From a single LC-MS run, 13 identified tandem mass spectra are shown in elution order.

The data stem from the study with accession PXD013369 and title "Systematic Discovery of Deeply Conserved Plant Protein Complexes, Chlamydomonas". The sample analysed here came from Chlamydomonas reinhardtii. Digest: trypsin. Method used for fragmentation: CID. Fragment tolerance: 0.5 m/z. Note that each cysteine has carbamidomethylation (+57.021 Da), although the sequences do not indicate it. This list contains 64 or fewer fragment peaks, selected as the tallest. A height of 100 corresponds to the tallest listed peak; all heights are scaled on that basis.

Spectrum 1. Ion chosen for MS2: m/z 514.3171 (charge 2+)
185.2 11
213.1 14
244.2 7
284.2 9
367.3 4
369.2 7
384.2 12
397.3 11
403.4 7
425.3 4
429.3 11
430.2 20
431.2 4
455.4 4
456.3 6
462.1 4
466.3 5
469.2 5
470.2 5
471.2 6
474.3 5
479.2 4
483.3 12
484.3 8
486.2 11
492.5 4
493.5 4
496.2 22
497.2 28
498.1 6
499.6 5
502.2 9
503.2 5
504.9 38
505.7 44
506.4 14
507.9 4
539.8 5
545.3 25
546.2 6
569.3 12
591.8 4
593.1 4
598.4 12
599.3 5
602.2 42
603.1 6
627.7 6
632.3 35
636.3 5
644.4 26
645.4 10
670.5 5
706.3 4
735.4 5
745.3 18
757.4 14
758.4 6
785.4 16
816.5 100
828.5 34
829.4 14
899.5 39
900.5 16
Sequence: KAALVDALAR - confident, 99%
Modifications: none
Protein: tripeptidyl-peptidase II (CHLRE_16g675350v5, A0A2K3CVF8)
Organism: Chlamydomonas reinhardtii
Measured neutral mass: 1026.620 Da
Labelled peaks: 505.7 is precursor-H2O(2+) | 899.5 is y9 | 828.5 is y8 | 644.4 is y6 | 545.3 is y5 | 430.2 is y4 | 900.5 is y9 iso1 | 757.4 is y7 | 829.4 is y8 iso1 | 483.3 is b5 | 598.4 is b6 | 384.2 is b4 | 645.4 is y6 iso1 | 758.4 is y7 iso1 | 546.2 is y5 iso1 | 599.3 is b6 iso1 | 466.3 is b5-NH3 | 431.2 is y4 iso1 | 367.3 is b4-NH3

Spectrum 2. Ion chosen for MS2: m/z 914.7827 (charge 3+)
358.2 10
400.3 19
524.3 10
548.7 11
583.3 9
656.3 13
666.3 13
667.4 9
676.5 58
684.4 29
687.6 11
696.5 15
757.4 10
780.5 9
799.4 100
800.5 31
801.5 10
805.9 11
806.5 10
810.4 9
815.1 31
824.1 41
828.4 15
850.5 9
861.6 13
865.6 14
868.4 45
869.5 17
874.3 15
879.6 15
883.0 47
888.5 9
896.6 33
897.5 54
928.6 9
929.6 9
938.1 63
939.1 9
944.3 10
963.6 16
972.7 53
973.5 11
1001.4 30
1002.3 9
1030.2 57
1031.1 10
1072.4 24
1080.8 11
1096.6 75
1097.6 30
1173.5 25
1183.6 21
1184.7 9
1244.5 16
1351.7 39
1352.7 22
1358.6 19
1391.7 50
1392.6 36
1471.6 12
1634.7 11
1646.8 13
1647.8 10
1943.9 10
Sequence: HAATTTTPSPPNSQPASPAEPPETVTR - fairly confident, 90%
Modifications: none
Protein: Uncharacterized protein (CHLRE_02g090276v5, A0A2K3E197)
Organism: Chlamydomonas reinhardtii
Measured neutral mass: 2741.326 Da
Labelled peaks: 799.4 is y7 | 1096.6 is y10 | 938.1 is y18(2+) | 676.5 is y13(2+) | 1030.2 is y20(2+) | 972.7 is b20(2+) | 1391.7 is b14 | 868.4 is b9 | 824.1 is b17(2+) | 1351.7 is y13 | 1392.6 is b14 iso1 | 815.1 is b17-H2O(2+) | 800.5 is y7 iso1 | 1097.6 is y10 iso1 | 684.4 is b7 | 1352.7 is y13 iso1 | 1183.6 is y11 | 400.3 is y7(2+) | 869.5 is b9 iso1 | 963.6 is b20-H2O(2+) | 696.5 is b14(2+) | 1646.8 is b17 | 666.3 is b7-H2O | 656.3 is a7 | 687.6 is b14-H2O(2+) | 1080.8 is y21(2+) | 1943.9 is b20 | 1647.8 is b17 iso1 | 358.2 is y3-NH3 | 928.6 is y8 | 780.5 is b16(2+) | 583.3 is b6 | 850.5 is b9-H2O

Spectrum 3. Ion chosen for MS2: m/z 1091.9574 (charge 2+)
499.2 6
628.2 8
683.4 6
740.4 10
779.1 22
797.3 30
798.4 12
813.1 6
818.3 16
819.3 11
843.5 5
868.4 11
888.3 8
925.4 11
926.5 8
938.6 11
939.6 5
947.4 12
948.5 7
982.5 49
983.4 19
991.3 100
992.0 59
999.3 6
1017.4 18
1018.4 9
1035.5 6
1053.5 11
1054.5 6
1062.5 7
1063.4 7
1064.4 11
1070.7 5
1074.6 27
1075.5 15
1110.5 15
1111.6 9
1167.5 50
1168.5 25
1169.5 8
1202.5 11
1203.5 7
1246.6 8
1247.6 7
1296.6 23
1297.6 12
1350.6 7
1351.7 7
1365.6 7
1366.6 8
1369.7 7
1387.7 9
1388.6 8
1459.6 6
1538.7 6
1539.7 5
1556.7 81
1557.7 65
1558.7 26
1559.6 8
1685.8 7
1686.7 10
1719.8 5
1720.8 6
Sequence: SDPLEQYCKDEPAADECR - fairly confident, 90%
Modifications: only the fixed ones
Protein: adenylate kinase (CHLRE_12g494850v5, A8JDN2)
Organism: Chlamydomonas reinhardtii
Measured neutral mass: 2181.900 Da
Labelled peaks: 991.3 is y16(2+) | 818.3 is y7 | 947.4 is y8 | 819.3 is y7 iso1 | 948.5 is y8 iso1 | 1062.5 is y9 | 1351.7 is y11 iso1 | 1365.6 is b11 | 1350.6 is y11 | 1720.8 is b15 iso1 | 1719.8 is b15

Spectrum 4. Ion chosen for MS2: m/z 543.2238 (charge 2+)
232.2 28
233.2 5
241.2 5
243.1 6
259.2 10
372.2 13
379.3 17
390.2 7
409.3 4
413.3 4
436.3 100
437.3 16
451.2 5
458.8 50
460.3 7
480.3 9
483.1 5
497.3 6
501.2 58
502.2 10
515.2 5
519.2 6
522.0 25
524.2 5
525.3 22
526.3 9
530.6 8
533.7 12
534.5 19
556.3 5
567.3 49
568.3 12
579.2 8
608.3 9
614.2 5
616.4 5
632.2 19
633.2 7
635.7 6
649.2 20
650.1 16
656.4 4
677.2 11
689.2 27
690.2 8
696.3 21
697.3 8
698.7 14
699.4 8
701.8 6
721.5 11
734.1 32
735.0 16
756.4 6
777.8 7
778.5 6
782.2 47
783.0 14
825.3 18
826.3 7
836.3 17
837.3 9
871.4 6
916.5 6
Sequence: EMEEMGFGR - confident, 99%
Modifications: none
Protein: UBA domain-containing protein (CHLRE_01g030550v5, A0A2K3E6Q3)
Organism: Chlamydomonas reinhardtii
Measured neutral mass: 1084.433 Da
Labelled peaks: 436.3 is y4 | 501.2 is b4-H2O | 567.3 is y5 | 232.2 is y2 | 689.2 is b6-H2O | 696.3 is y6 | 632.2 is b5-H2O | 534.5 is precursor-H2O(2+) | 825.3 is y7 | 836.3 is b7-H2O | 379.3 is y3 | 437.3 is y4 iso1 | 372.2 is b3-H2O | 568.3 is y5 iso1 | 502.2 is b4-H2O iso1 | 837.3 is b7-H2O iso1 | 690.2 is b6-H2O iso1 | 697.3 is y6 iso1 | 826.3 is y7 iso1 | 633.2 is b5-H2O iso1 | 390.2 is b3 | 243.1 is b2-H2O | 519.2 is b4 | 413.3 is y7(2+)

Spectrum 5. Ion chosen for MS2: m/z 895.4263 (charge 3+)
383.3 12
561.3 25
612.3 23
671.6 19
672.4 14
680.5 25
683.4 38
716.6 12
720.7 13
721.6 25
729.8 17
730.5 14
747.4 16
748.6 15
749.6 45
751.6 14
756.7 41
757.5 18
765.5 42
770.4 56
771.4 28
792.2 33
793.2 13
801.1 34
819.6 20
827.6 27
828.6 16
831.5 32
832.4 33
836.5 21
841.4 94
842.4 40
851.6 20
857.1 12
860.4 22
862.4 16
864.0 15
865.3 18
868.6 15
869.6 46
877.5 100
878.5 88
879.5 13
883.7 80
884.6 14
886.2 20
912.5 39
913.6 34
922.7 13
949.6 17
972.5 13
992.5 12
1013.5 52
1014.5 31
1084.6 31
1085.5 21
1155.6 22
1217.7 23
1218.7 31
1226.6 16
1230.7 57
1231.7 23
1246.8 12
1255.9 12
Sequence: QLEDASNRDTSAAVAAATAASANDAHR - confident, 99%
Modifications: none
Protein: C2 NT-type domain-containing protein (CHLRE_09g392655v5, A0A2K3DEA8)
Organism: Chlamydomonas reinhardtii
Measured neutral mass: 2683.257 Da
Labelled peaks: 841.4 is y8 | 770.4 is y7 | 1013.5 is y10 | 765.5 is b15(2+) | 842.4 is y8 iso1 | 912.5 is y9 | 683.4 is y6 | 801.1 is b16(2+) | 1014.5 is y10 iso1 | 1084.6 is y11 | 771.4 is y7 iso1 | 827.6 is b17-H2O(2+) | 680.5 is b13(2+) | 1217.7 is b11 | 612.3 is y5 | 1155.6 is y12 | 1085.5 is y11 iso1 | 836.5 is b17(2+) | 886.2 is y19(2+) | 819.6 is y18-H2O(2+) | 1226.6 is y13 | 922.7 is b19(2+) | 1255.9 is b26(2+) | 1246.8 is b26-H2O(2+) | 383.3 is y3 | 992.5 is b21-H2O(2+)

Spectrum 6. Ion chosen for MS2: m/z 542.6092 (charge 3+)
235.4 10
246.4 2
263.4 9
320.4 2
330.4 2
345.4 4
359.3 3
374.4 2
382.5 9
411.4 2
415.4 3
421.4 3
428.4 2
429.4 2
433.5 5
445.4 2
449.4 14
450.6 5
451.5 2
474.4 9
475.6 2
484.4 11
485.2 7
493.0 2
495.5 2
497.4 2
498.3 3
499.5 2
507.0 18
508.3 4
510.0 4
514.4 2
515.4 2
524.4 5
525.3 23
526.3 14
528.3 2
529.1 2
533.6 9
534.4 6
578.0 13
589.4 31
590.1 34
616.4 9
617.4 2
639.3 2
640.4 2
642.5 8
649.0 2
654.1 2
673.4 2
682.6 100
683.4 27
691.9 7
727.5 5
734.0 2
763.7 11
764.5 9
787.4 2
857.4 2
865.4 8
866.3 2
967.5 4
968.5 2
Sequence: VYGEPIPGHVLCER - confident, 98%
Modifications: only the fixed ones
Protein: Proteasome subunit alpha type-3 (CHLRE_14g619550v5, A8HP17)
Organism: Chlamydomonas reinhardtii
Measured neutral mass: 1624.806 Da
Labelled peaks: 682.6 is y12(2+) | 589.4 is y10(2+) | 525.3 is b10(2+) | 449.4 is b4 or y12-H2O(3+) | 484.4 is y8(2+) | 763.7 is y13(2+) | 263.4 is b2 | 967.5 is y8 | 654.1 is y11(2+) | 528.3 is b5-H2O | 968.5 is y8 iso1

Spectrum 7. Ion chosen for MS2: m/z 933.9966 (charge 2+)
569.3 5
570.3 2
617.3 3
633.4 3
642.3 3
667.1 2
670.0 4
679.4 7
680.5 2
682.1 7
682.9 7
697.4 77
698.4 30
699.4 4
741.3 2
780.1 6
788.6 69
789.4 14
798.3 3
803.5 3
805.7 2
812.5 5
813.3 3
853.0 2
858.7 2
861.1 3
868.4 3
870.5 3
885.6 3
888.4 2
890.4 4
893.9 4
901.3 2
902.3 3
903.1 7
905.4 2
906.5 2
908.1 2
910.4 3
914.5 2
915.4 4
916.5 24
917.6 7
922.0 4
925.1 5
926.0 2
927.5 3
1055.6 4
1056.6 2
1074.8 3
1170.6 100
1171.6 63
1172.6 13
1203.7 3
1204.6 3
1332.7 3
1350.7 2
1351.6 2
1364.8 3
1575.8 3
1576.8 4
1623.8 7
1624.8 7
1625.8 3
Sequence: SGAVVDRLEGADPPALTAK - fairly confident, 90%
Modifications: none
Protein: Thioredoxin domain-containing protein (CHLRE_04g232602v5, A0A2K3DV02)
Organism: Chlamydomonas reinhardtii
Measured neutral mass: 1865.979 Da
Labelled peaks: 1170.6 is b12 | 697.4 is y7 | 1171.6 is b12 iso1 | 698.4 is y7 iso1 | 679.4 is y7-H2O | 812.5 is y8 | 1055.6 is b11 | 1364.8 is b14 | 927.5 is b9 | 910.4 is b9-NH3 | 1056.6 is b11 iso1

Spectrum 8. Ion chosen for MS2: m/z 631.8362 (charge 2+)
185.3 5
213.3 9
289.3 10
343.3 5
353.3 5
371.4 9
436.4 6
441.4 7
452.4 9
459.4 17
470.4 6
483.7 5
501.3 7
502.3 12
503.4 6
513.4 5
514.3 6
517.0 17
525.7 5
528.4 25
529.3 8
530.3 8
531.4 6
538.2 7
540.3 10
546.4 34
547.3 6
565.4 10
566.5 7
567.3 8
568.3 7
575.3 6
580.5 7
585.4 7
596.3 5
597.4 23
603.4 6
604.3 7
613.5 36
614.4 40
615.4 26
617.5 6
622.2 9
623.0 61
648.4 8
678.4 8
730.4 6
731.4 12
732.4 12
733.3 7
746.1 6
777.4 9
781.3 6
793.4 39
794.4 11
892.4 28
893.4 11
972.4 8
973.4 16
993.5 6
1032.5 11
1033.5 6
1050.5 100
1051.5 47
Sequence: LVGTVDIEASMK - confident, 99%
Modifications: none
Protein: Mg-protoporphyrin IX chelatase (CHLRE_05g242000v5, A8I531)
Organism: Chlamydomonas reinhardtii
Measured neutral mass: 1261.658 Da
Labelled peaks: 1050.5 is y10 | 623.0 is precursor-H2O(2+) | 1051.5 is y10 iso1 | 793.4 is y7 | 892.4 is y8 | 517.0 is y10-H2O(2+) | 893.4 is y8 iso1 | 1032.5 is y10-H2O | 794.4 is y7 iso1 | 565.4 is y5 | 213.3 is b2 | 452.4 is b5-H2O | 371.4 is b4 | 567.3 is b6-H2O | 678.4 is y6 | 585.4 is b6 | 470.4 is b5 | 993.5 is y9 | 436.4 is y4 | 575.3 is y11(2+) | 343.3 is a4 | 525.7 is y10(2+) | 185.3 is a2 | 353.3 is b4-H2O

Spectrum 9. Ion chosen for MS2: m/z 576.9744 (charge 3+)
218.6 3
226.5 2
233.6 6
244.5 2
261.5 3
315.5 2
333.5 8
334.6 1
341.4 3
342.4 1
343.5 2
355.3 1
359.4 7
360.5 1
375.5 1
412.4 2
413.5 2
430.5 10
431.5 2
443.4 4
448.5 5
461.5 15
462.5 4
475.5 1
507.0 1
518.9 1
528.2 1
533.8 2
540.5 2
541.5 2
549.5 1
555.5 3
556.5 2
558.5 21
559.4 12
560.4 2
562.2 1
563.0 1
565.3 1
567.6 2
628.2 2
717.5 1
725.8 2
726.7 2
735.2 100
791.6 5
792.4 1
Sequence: FIGRPPSEQELAAWK - fairly confident, 90%
Modifications: none
Protein: Uncharacterized protein (CHLRE_03g167250v5, A0A2K3DWU0)
Organism: Chlamydomonas reinhardtii
Measured neutral mass: 1727.901 Da
Labelled peaks: 735.2 is y13(2+) | 333.5 is y2 | 359.4 is y6(2+) | 791.6 is y14(2+)

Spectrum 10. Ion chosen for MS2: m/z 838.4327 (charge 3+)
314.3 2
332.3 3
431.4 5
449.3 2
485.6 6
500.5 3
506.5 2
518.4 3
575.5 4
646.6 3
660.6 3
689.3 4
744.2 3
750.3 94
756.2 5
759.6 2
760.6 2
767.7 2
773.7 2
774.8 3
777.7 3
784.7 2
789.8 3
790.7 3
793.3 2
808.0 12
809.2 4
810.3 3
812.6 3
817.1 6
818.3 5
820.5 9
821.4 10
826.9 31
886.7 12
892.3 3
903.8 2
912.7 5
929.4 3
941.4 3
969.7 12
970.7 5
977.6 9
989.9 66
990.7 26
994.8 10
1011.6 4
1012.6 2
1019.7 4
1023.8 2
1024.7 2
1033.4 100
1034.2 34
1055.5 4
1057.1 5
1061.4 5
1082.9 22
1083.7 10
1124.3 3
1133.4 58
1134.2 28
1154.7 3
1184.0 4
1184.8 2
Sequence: FTTVSPTYAYEVGGAPIIAPHGHK - confident, 99%
Modifications: none
Measured neutral mass: 2512.276 Da
Labelled peaks: 1033.4 is y20(2+) | 989.9 is y19(2+) | 1133.4 is y22(2+) | 1082.9 is y21(2+) | 969.7 is y9 | 821.4 is b16(2+) | 970.7 is y9 iso1 | 1154.7 is y12

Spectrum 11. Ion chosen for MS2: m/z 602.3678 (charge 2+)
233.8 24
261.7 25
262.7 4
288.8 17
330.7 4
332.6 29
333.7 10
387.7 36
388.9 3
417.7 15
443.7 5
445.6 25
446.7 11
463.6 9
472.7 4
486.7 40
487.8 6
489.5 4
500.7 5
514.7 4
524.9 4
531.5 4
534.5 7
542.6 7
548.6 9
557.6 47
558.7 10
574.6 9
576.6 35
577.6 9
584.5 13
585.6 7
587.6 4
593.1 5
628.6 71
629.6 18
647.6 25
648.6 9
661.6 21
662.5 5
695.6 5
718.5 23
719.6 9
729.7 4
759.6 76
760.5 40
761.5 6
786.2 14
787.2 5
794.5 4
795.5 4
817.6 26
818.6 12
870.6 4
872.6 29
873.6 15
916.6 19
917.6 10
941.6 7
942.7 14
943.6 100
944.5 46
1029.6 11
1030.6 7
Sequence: FIALMAAVVLR - confident, 99%
Modifications: none
Protein: phosphoglucomutase (alpha-D-glucose-1,6-bisphosphate-dependent) (CHLRE_03g144707v5, A0A2K3DV69)
Organism: Chlamydomonas reinhardtii
Measured neutral mass: 1202.721 Da
Labelled peaks: 943.6 is y9 | 759.6 is y7 | 628.6 is y6 | 557.6 is y5 | 944.5 is y9 iso1 | 760.5 is y7 iso1 | 486.7 is y4 | 387.7 is y3 | 576.6 is b5 | 332.6 is b3 | 872.6 is y8 | 817.6 is b8 | 647.6 is b6 | 445.6 is b4 | 718.5 is b7 | 916.6 is b9 | 873.6 is y8 iso1 | 818.6 is b8 iso1 | 558.7 is y5 iso1 | 917.6 is b9 iso1 | 577.6 is b5 iso1 | 648.6 is b6 iso1 | 719.6 is b7 iso1 | 487.8 is y4 iso1 | 472.7 is y9(2+) | 388.9 is y3 iso1

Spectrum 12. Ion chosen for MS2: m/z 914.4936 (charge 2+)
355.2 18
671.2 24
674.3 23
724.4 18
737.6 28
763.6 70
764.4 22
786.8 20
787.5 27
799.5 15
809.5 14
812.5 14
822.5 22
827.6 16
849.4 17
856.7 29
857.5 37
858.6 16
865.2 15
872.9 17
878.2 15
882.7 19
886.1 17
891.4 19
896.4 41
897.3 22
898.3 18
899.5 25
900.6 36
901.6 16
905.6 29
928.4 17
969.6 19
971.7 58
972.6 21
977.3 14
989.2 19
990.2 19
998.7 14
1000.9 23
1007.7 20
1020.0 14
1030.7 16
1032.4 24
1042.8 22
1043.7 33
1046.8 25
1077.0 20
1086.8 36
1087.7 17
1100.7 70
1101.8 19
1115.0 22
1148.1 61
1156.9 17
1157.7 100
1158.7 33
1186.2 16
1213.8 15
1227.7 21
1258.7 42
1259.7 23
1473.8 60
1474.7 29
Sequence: [Acetyl]-AAAVSQTADALIEELKR - confident, 99%
Modifications: acetylation on the N-terminus
Protein: Uncharacterized protein (CHLRE_12g483600v5, A0A2K3D1K6)
Organism: Chlamydomonas reinhardtii
Measured neutral mass: 1826.973 Da
Labelled peaks: 1157.7 is y10 | 1473.8 is y13 | 971.7 is y8 | 1258.7 is y11 | 857.5 is b9 | 900.6 is y7 | 1086.8 is y9 | 1158.7 is y10 iso1 | 1474.7 is y13 iso1 | 905.6 is precursor-H2O(2+) | 737.6 is y13(2+) | 787.5 is y6 | 671.2 is b7 | 1259.7 is y11 iso1 | 674.3 is y5 | 822.5 is y15(2+) | 972.6 is y8 iso1 | 355.2 is b4 | 724.4 is b8-H2O | 928.4 is b10 | 1087.7 is y9 iso1 | 901.6 is y7 iso1 | 827.6 is b16(2+) | 858.6 is b9 iso1

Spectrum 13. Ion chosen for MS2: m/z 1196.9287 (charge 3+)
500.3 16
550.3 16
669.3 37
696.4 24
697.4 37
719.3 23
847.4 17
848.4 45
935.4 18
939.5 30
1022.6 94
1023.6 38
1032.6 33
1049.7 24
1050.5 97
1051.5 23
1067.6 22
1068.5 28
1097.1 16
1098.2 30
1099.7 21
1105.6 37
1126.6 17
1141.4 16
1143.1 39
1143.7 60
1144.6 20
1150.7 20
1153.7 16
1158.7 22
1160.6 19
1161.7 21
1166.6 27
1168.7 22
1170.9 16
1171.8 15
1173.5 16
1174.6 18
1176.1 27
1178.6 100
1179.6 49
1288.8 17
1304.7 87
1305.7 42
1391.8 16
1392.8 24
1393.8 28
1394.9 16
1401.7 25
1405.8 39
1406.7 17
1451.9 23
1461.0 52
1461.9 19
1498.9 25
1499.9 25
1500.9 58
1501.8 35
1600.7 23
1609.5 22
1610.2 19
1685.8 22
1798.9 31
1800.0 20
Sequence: TEGFLPAAQIMEIVGQIEAGQTPGQPQQPEAPQQ - fairly confident, 90%
Modifications: none
Protein: Uncharacterized protein (CHLRE_02g142800v5, A8J0Q8)
Organism: Chlamydomonas reinhardtii
Measured neutral mass: 3587.764 Da
Labelled peaks: 1022.6 is y9 | 1304.7 is y12 | 1500.9 is b14 | 1461.0 is b28(2+) | 1305.7 is y12 iso1 | 1405.8 is y13 | 1143.1 is b22(2+) | 1023.6 is y9 iso1 | 669.3 is y6 | 1501.8 is b14 iso1 | 1798.9 is b17 | 1401.7 is b13 | 1451.9 is b28-H2O(2+) | 1609.5 is b31(2+) | 1685.8 is b16 | 1800.0 is b17 iso1 | 1150.7 is y10 | 1288.8 is b12 | 1406.7 is y13 iso1